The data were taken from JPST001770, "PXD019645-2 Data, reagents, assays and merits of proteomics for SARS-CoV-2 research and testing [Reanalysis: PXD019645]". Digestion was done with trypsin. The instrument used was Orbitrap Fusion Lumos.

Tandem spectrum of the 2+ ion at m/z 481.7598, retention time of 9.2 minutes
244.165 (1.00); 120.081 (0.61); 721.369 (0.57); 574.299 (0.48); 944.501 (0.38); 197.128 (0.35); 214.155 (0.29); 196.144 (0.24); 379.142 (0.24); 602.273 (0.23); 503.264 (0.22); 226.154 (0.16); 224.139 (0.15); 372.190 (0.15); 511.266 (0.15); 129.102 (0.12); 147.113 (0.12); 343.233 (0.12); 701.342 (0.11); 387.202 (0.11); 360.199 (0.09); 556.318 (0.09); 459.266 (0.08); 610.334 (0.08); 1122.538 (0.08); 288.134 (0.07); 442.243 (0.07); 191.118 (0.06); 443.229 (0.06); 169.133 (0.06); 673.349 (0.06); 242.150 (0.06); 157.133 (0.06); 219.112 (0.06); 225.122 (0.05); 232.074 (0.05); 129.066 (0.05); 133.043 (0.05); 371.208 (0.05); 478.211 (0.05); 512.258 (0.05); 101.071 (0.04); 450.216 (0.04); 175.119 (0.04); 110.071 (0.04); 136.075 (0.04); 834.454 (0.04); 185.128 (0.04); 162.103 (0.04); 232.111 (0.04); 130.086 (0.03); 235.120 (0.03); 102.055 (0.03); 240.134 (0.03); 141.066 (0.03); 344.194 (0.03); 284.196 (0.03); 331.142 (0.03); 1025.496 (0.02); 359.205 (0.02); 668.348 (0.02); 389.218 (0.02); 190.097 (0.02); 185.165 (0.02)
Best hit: QLFAC[Carbamidomethyl]VPK
Probability correct: 0.99
Modifications: carbamidomethylation on C5; Calculated mass: 961.5055 Da; Precursor mass error: -0.5 ppm; Backbone bonds with an ion: 7 of 7; Observed mass: 961.505 Da
Fragment matches:
244.165 (1.00) (y2); 120.081 (0.61) (imm(F)); 721.369 (0.57) (y6); 574.299 (0.48) (y5); 944.501 (0.38) (unassigned); 197.128 (0.35) (VP internal); 214.155 (0.29) (a2); 196.144 (0.24) (unassigned); 379.142 (0.24) (FAC[Carbamidomethyl] internal); 602.273 (0.23) (b5-H2O); 503.264 (0.22) (y4); 226.154 (0.16) (y2-H2O); 224.139 (0.15) (b2-H2O); 372.190 (0.15) (b3-NH3); 511.266 (0.15) (unassigned); 129.102 (0.12) (y1-H2O); 147.113 (0.12) (y1); 343.233 (0.12) (y3); 701.342 (0.11) (b6-H2O); 387.202 (0.11) (unassigned); 360.199 (0.09) (unassigned); 556.318 (0.09) (unassigned); 459.266 (0.08) (unassigned); 610.334 (0.08) (unassigned); 1122.538 (0.08) (unassigned); 288.134 (0.07) (unassigned); 442.243 (0.07) (b4-H2O); 191.118 (0.06) (FA-CO internal); 443.229 (0.06) (b4-NH3); 169.133 (0.06) (VP-CO internal); 673.349 (0.06) (unassigned); 242.150 (0.06) (b2); 157.133 (0.06) (unassigned); 219.112 (0.06) (FA internal); 225.122 (0.05) (b2-NH3); 232.074 (0.05) (AC[Carbamidomethyl] internal); 129.066 (0.05) (unassigned); 133.043 (0.05) (imm(C(cam))); 371.208 (0.05) (b3-H2O); 478.211 (0.05) (FAC[Carbamidomethyl]V internal); 512.258 (0.05) (unassigned); 101.071 (0.04) (a1); 450.216 (0.04) (unassigned); 175.119 (0.04) (unassigned); 110.071 (0.04) (unassigned); 136.075 (0.04) (unassigned); 834.454 (0.04) (y7); 185.128 (0.04) (unassigned); 162.103 (0.04) (unassigned); 232.111 (0.04) (unassigned); 130.086 (0.03) (y1-NH3); 235.120 (0.03) (unassigned); 102.055 (0.03) (unassigned); 240.134 (0.03) (unassigned); 141.066 (0.03) (unassigned); 344.194 (0.03) (unassigned); 284.196 (0.03) (unassigned); 331.142 (0.03) (AC[Carbamidomethyl]V internal); 1025.496 (0.02) (unassigned); 359.205 (0.02) (unassigned); 668.348 (0.02) (unassigned); 389.218 (0.02) (b3); 190.097 (0.02) (unassigned); 185.165 (0.02) (unassigned)